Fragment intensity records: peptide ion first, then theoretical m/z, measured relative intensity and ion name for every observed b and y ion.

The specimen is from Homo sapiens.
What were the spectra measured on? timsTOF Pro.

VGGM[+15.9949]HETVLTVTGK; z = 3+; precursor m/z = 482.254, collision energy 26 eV
[305.18, 53.86] "y3" | [404.25, 64.11] "y4" | [505.30, 70.51] "y5" | [542.80, 94.87] "y10^2+" | [618.38, 41.02] "y6" | [621.31, 100.00] "b12^2+" |
[627.26, 61.52] "b6" | [644.83, 73.10] "y12^2+" | [673.34, 62.84] "y13^2+" | [717.45, 39.75] "y7" | [728.30, 26.93] "b7" | [818.50, 64.11] "y8" |
[827.37, 82.03] "b8" | [947.54, 55.13] "y9"

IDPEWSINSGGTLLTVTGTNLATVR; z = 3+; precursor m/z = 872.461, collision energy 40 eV
[229.12, 24.12] "b2" | [274.19, 35.01] "y2" | [375.24, 40.09] "y3" | [446.27, 26.07] "y4" | [455.21, 19.85] "b4" | [516.30, 26.46] "y10^2+" |
[559.36, 13.23] "y5" | [566.82, 34.25] "y11^2+" | [641.29, 21.40] "b5" | [673.40, 37.74] "y6" | [728.32, 17.50] "b6" | [730.43, 17.13] "y14^2+" |
[774.45, 26.86] "y7" | [831.47, 100.00] "y8" | [841.41, 15.17] "b7" | [932.52, 51.76] "y9" | [944.53, 21.40] "y19^2+" | [955.45, 3.89] "b8" |
[1031.58, 19.07] "y10" | [1081.08, 21.79] "y21^2+" | [1132.63, 21.01] "y11" | [1145.61, 17.90] "y22^2+" | [1245.72, 19.85] "y12" | [1251.65, 11.68] "y24^2+" |
[1257.57, 8.17] "b12"

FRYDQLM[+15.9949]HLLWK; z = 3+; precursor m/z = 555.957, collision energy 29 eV
[304.18, 32.86] "b2" | [333.19, 40.48] "y2" | [355.67, 50.98] "b5^2+" | [412.21, 28.10] "b6^2+" | [422.23, 39.04] "y6^2+" | [446.28, 27.15] "y3" |
[467.24, 21.90] "b3" | [478.77, 16.19] "y7^2+" | [554.26, 31.91] "b8^2+" | [559.36, 28.56] "y4" | [582.27, 69.04] "b4" | [600.32, 14.28] "y9^2+" |
[610.80, 54.79] "b9^2+" | [667.34, 37.62] "b10^2+" | [696.42, 45.70] "y5" | [710.33, 100.00] "b5" | [760.38, 11.43] "b11^2+" | [823.41, 39.04] "b6" |
[843.45, 17.14] "y6" | [956.54, 10.47] "y7" | [970.45, 17.14] "b7" | [1107.50, 10.95] "b8"

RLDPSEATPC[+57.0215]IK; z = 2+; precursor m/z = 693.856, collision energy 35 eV
[385.22, 54.30] "b3" | [420.23, 28.56] "y3" | [517.28, 100.00] "y4" | [569.30, 7.86] "b5" | [618.33, 42.85] "y5" | [689.37, 17.86] "y6" |
[698.35, 76.42] "b6" | [769.38, 49.29] "b7" | [818.41, 27.15] "y7" | [870.43, 69.29] "b8" | [967.48, 33.57] "b9" | [1002.49, 25.71] "y9" |
[1127.52, 7.86] "b10" | [1240.60, 30.71] "b11"

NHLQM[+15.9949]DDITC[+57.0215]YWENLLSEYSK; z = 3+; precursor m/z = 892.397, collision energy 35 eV
[234.14, 59.23] "y2" | [247.13, 30.93] "b4^2+" | [397.21, 29.61] "y3" | [420.23, 56.59] "y7^2+" | [435.67, 38.16] "b7^2+" | [477.25, 54.59] "y8^2+" |
[492.22, 51.95] "b8^2+" | [493.25, 21.72] "b4" | [526.25, 85.55] "y4" | [542.74, 36.18] "b9^2+" | [613.28, 94.73] "y5" | [622.76, 42.77] "b10^2+" |
[634.81, 61.87] "y10^2+" | [640.29, 21.06] "b5" | [704.29, 57.91] "b11^2+" | [716.34, 28.96] "y11^2+" | [726.37, 100.00] "y6" | [755.31, 14.48] "b6" |
[797.33, 19.08] "b12^2+" | [839.45, 30.93] "y7" | [846.88, 38.16] "y13^2+" | [861.85, 42.77] "b13^2+" | [870.34, 22.36] "b7" | [918.87, 39.48] "b14^2+" |
[953.49, 49.34] "y8" | [975.41, 46.70] "b15^2+" | [983.43, 48.02] "b8" | [1018.45, 13.82] "y16^2+" | [1031.95, 49.34] "b16^2+" | [1075.47, 18.42] "b17^2+" |
[1082.54, 38.82] "y9" | [1084.47, 34.20] "b9" | [1139.99, 51.95] "b18^2+" | [1244.50, 21.06] "b10" | [1268.62, 58.54] "y10" | [1407.57, 26.32] "b11" |
[1431.68, 18.42] "y11" | [1591.71, 6.58] "y12" | [1692.76, 28.96] "y13"

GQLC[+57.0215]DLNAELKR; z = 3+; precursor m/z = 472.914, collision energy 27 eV
[299.17, 20.42] "b3" | [303.21, 42.26] "y2" | [416.30, 100.00] "y3" | [422.26, 54.25] "y7^2+" | [479.77, 38.04] "y8^2+" | [545.34, 35.21] "y4" |
[559.78, 64.06] "y9^2+" | [574.23, 37.33] "b5" | [616.33, 57.03] "y10^2+" | [616.38, 53.52] "y5" | [687.31, 14.78] "b6" | [730.42, 56.35] "y6" |
[801.36, 26.05] "b7" | [843.50, 33.11] "y7" | [958.53, 76.07] "y8" | [1118.56, 14.09] "y9"

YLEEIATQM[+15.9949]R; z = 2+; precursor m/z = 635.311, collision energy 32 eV
[277.15, 61.13] "b2" | [322.15, 33.11] "y2" | [406.20, 41.72] "b3" | [450.21, 43.90] "y3" | [535.24, 58.25] "b4" | [551.26, 100.00] "y4" |
[622.30, 99.27] "y5" | [719.36, 33.81] "b6" | [735.38, 80.57] "y6" | [820.41, 35.25] "b7" | [864.42, 16.55] "y7" | [993.47, 51.07] "y8" |
[1106.55, 14.39] "y9"